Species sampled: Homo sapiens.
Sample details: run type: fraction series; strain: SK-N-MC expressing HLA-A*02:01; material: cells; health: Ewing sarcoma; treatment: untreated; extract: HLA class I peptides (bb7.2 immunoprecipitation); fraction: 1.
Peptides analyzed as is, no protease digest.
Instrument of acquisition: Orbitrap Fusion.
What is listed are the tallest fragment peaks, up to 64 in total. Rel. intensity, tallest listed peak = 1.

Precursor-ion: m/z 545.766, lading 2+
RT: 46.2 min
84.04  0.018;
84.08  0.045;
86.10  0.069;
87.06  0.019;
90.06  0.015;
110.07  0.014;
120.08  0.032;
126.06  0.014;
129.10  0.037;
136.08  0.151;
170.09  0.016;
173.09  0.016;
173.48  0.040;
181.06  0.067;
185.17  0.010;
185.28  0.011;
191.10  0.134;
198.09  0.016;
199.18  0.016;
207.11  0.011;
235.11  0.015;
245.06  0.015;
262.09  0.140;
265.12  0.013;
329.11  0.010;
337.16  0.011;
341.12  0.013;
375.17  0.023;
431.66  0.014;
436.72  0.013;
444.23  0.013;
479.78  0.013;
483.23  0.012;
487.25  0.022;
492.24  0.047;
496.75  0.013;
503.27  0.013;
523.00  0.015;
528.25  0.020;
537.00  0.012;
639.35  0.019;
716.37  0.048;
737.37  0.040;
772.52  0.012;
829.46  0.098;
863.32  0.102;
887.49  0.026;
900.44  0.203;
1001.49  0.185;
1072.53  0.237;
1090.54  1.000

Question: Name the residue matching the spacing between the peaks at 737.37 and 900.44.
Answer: The gap equals 163.07 and corresponds to tyrosine (Y), which has a residue mass of 163.06.

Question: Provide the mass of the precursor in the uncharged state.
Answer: It is 1089.517 Da, since (m/z − 1.00728) × 2 gives that value.

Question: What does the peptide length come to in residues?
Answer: 9 residues long.

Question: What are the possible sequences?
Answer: NM[Oxidation]IKSFYTA (99%)

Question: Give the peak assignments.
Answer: y1+ at 90.06; y2+ at 191.10; y6+ at 716.37; y7+ at 829.46; b2+ at 262.09; b3+ at 375.17; b4+ at 503.27; b6+ at 737.37; b7+ at 900.44; b8+ at 1001.49; y2-H2O+ at 173.09; y4-H2O+ at 483.23; b2-CH4SO+ at 198.09; b2-NH3+ at 245.06; b8-H2O++ at 492.24; a1+ at 87.06; p+ at 1090.54; Imm-K-NH3 at 84.08; Imm-L/I at 86.10; Imm-F at 120.08; Imm-Y at 136.08

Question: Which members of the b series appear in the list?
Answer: b2, b3, b4, b6, b7 and b8.

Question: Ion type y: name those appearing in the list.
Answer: y1, y2, y6 and y7.

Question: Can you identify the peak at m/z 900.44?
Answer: What appears at m/z 900.44 is b7+, namely the first 7 residues (NMIKSFY), charge 1+.

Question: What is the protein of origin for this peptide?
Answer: Vacuolar protein sorting-associated protein VTA1 homolog (VTA1, Q9NP79), residues 113 to 121.